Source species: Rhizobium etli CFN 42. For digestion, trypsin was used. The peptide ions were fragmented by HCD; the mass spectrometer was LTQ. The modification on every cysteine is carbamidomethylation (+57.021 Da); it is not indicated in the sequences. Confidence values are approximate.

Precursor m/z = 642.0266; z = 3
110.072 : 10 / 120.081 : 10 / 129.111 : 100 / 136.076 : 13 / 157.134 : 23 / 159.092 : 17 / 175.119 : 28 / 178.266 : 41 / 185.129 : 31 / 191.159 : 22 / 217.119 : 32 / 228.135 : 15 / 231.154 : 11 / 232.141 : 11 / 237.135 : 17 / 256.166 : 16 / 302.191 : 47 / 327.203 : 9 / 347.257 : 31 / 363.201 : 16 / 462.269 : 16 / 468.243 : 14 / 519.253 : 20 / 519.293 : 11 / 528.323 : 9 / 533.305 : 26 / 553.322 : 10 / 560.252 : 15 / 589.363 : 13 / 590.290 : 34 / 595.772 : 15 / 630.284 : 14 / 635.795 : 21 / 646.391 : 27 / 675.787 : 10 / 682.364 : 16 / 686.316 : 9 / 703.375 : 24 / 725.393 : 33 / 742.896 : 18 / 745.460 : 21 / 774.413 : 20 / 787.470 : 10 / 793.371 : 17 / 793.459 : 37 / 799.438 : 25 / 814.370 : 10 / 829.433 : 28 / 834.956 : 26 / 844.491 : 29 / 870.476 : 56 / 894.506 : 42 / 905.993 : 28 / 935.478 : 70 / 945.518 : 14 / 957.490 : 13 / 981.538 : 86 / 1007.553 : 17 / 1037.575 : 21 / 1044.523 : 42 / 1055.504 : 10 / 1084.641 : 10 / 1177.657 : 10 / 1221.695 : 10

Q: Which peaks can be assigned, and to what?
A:
y1 175.119
y2 232.141
y5 519.253
y6 590.290
y7 703.375
y8 774.413
y14^2 742.896
y15^2 799.438
y16^2 834.956
y17^2 870.476
y18^2 905.993
b2 185.129
b3 256.166
b4 327.203
b10 1037.575
b10^2 519.293
b12 1221.695
a2 157.134

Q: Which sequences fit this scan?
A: LAAALERPSQIAIAASEGR
Probability: 99%
Apparently also in the isolation window: VHNSGHWTEAACAVSQFEQHIR (4+, m/z 641.80): b2 237.135, y4 553.322, y5 682.364, y6 829.433, y7 957.490, y8 1044.523